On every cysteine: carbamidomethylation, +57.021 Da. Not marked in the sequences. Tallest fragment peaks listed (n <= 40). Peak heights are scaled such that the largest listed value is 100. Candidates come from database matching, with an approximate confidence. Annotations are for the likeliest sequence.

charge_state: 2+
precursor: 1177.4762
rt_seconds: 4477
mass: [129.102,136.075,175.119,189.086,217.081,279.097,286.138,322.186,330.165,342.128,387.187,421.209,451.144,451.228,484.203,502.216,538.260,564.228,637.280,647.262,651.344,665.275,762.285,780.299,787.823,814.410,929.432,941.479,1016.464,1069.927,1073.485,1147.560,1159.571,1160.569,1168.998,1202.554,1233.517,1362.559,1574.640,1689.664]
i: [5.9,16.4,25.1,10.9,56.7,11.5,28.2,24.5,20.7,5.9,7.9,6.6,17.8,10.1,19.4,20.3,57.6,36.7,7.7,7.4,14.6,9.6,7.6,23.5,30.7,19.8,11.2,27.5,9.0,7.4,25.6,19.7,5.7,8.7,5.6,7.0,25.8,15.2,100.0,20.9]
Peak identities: 136.075 = Y immonium; 175.119 = y1; 189.086 = a2; 217.081 = b2; 279.097 = internal DY; 286.138 = internal LGD; 322.186 = y2; 330.165 = b3; 342.128 = internal PDE; 387.187 = b4; 451.144 = internal GDYD; 451.228 = y3; 484.203 = b5-H2O; 502.216 = b5; 538.260 = y4; 637.280 = a6; 647.262 = b6-H2O; 651.344 = y5; 665.275 = b6; 762.285 = b7-H2O; 780.299 = b7; 787.823 = y13++; 814.410 = y6; 929.432 = y7; 1016.464 = y8; 1073.485 = y9; 1233.517 = y10; 1362.559 = y11; 1574.640 = y13; 1689.664 = y14
Match: SELGDYDPDECGSDYISEFR
Posterior probability: 99%
Alternatives: none in contention
Modifications: only the fixed ones; Chemical formula: C99H140N24O41S; Error: +2.1 ppm; Intensity explained: 83%; Backbone bonds with an ion: 17 of 19; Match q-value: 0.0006; Precursor neutral mass: 2352.938 Da; Order not shown by the fragments: S1-E2, P8-D9

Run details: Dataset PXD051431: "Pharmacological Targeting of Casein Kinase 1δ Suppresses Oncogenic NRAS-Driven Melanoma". Sampled organism(s): Homo sapiens. The sample: material: cells; treatment: bait: FLAG-S-USP46; extract: tandem affinity purification (anti-FLAG then S-protein). Proteins were proteolysed with trypsin. The measurements used Q Exactive as the mass spectrometer and HCD for fragmentation.